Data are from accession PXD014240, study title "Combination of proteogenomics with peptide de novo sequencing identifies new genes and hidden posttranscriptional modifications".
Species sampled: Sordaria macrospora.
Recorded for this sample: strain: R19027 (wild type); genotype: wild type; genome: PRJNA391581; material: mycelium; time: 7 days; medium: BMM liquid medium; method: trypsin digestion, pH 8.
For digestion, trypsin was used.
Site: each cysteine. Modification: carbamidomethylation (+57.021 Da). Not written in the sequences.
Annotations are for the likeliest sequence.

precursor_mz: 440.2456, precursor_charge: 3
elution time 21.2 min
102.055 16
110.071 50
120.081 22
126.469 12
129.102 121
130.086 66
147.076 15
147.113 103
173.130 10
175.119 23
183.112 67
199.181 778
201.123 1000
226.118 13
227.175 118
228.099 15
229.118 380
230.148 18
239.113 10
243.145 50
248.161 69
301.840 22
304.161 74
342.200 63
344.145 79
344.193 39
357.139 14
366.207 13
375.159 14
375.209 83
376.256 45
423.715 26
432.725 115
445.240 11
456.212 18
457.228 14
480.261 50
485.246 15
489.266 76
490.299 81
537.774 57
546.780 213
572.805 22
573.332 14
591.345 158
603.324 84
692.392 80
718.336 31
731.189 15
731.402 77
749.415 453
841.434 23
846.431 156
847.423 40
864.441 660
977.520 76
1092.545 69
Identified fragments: y1+ +K 147.113, y2+ +T 248.161, y3+ +K 376.256, y4+ +N 490.299, y5+ +T 591.345, y6+ +T 692.392, y7+ +G 749.415, y7++ 375.209, y8+ +D 864.441, y8++ 432.725, y9+ +L 977.520, y9++ 489.266, y10+ +D 1092.545, y10++ 546.780, y11++ +I 603.324, b2+ +LI 227.175, b3+ +D 342.200, y1-H2O+ 129.102, y1-NH3+ 130.086, y2-H2O+ 230.148, y5-H2O+ 573.332, y7-H2O+ 731.402, y7-H2O++ 366.207, y8-H2O+ 846.431, y8-NH3+ 847.423, y8-H2O++ 423.715, y9-H2O++ 480.261, y10-H2O++ 537.774, a2+ 199.181, internal ID-CO 201.123, internal ID 229.118, internal NK 243.145, internal DLD 344.145, internal TNK 344.193, internal TTNK 445.240, internal IDLD 457.228
Top candidate: LIDLDGTTNKTK
Est. probability: 99%
Not ruled out: none in contention
Elemental formula: C56H99N15O21
Monoisotopic mass: 1317.7140 Da
Matched intensity: 92%
Precursor neutral mass: 1317.715 Da
Residues the ladder does not order: none